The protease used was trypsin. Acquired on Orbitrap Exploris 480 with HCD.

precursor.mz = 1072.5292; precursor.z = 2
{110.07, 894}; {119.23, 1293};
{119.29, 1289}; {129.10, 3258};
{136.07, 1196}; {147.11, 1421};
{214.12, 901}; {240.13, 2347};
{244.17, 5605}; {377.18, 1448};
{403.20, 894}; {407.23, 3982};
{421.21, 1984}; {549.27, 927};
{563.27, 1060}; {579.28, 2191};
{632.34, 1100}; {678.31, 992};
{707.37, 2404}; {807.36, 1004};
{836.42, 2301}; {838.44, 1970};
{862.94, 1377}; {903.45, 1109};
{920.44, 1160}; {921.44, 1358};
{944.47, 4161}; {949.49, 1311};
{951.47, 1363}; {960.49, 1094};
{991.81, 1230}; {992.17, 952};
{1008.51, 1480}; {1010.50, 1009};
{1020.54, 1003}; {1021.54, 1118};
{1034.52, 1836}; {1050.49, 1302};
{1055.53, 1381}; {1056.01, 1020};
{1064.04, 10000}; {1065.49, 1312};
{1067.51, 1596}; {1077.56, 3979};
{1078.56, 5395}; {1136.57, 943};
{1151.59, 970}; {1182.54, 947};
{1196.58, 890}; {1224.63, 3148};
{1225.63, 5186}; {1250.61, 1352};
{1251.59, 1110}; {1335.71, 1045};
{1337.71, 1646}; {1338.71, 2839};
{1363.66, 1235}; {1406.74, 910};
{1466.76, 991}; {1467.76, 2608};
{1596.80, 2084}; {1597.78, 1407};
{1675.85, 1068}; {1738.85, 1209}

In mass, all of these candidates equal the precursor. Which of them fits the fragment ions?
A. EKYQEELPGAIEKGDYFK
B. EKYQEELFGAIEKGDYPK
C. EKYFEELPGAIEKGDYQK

B

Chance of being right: 99%
Peak labels: [(129.10, "y1-H2O"), (136.07, "immonium Y"), (147.11, "y1"), (240.13, "b2-H2O"), (244.17, "y2"), (403.20, "b3-H2O"), (407.23, "y3"), (421.21, "b3"), (549.27, "b4"), (579.28, "y5"), (678.31, "b5"), (707.37, "y6"), (807.36, "b6"), (836.42, "y7"), (920.44, "b7"), (921.44, "b7 iso1"), (1020.54, "y9"), (1021.54, "y9 iso1"), (1050.49, "b8-NH3"), (1067.51, "b8"), (1077.56, "y10"), (1224.63, "y11"), (1337.71, "y12"), (1466.76, "y13")]